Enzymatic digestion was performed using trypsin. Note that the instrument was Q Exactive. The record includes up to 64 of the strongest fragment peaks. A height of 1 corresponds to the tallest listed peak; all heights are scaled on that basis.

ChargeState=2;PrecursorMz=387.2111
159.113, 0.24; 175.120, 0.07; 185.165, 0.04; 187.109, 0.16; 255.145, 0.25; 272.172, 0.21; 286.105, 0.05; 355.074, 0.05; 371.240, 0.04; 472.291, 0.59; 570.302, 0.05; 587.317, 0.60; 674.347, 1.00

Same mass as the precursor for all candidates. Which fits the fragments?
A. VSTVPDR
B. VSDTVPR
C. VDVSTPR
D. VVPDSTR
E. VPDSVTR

B; VSDTVPR. Count the b and y ions that match: 4 for A, 7 for B, 3 for C, 2 for D and 2 for E.

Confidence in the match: very strong
Explained peaks:
- y1, 175.120
- y2, 272.172
- y3, 371.240
- y4, 472.291
- y5, 587.317
- y6, 674.347
- b2, 187.109
- y2-NH3, 255.145
- a2, 159.113